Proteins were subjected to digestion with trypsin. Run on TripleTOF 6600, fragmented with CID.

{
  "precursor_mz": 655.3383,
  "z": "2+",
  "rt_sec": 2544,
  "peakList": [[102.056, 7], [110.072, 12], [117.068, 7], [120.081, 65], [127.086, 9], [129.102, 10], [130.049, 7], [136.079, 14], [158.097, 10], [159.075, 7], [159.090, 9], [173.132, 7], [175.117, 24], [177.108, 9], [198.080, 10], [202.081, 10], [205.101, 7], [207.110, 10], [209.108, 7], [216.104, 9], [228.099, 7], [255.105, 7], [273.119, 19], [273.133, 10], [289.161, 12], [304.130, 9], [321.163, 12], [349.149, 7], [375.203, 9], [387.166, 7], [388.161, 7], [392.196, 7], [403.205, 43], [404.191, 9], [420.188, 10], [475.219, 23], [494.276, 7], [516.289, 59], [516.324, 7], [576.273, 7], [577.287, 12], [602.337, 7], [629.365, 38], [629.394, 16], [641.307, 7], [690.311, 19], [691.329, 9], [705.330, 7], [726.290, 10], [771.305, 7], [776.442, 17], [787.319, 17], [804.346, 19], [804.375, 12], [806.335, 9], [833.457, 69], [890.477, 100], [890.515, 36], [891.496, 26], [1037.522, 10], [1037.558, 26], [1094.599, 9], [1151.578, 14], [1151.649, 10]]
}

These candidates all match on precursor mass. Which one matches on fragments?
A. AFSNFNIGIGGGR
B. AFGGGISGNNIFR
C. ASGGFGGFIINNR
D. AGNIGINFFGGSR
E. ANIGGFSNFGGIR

(C)
In terms of matched b and y ions, the counts are 6 for A, 1 for B, 13 for C, 1 for D and 1 for E.

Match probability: 0.99
Assigned peaks:
120.08 immonium F
159.08 b2
175.12 y1
202.08 internal SGG
255.11 b4-H2O
273.12 b4
289.16 y2
349.15 internal SGGF
375.20 internal GGFI
403.21 y3
420.19 b5
516.29 y4
629.37 y5
776.44 y6
833.46 y7
890.48 y8
1037.56 y9
1151.58 y11